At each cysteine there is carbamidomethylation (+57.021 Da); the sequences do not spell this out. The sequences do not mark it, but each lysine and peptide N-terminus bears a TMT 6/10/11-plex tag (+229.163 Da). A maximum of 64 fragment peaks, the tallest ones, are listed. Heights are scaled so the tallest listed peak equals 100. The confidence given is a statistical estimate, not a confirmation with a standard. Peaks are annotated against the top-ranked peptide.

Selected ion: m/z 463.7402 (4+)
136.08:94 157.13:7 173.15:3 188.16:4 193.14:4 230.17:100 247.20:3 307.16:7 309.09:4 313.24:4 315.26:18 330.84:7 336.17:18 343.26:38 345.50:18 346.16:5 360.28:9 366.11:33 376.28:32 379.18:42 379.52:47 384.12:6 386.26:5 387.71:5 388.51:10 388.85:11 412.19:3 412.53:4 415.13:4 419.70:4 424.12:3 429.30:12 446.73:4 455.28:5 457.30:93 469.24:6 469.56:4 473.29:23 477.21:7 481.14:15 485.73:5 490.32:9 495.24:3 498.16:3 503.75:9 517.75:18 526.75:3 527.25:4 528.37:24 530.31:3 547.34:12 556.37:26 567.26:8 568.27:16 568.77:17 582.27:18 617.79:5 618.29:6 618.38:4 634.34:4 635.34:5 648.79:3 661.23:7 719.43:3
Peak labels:
y1 +K 376.28
y2 +N 490.32
y3 +G 547.34
y4 +A 618.38
y7++ +NE(ca)A 485.73
y8++ +Y 567.26
y9++ +Y 648.79
b1 +I 343.26
b2 +N 457.30
b3 +V 556.37
b4 +Y 719.43
y2-NH3 473.29
y3-NH3 530.31
y6-H2O++ 419.70
y7-NH3++ 477.21
a1 315.26
a2 429.30
a3 528.37
int(NE(ca)AA) 424.12
immonium Y 136.08
whole tag 230.17
Potential peptides: {"INVYYNEAAGNK with a calcium ion in place of two protons (+37.947 Da) (unlocalised)": "good"}
Source protein: Tubulin beta-2A chain (Tubb2a, Q7TMM9)
Taxon: Mus musculus
Observed mass: 1850.932 Da

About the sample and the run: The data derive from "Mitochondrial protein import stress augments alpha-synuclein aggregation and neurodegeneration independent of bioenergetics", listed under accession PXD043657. The origin of the sample is Mus musculus. Experimental condition: material: spinal cord, Triton X-100 insoluble fraction; extract: 0.5% Triton X-100 insoluble fraction. The sample was digested using trypsin. Instrument | Orbitrap Fusion Lumos.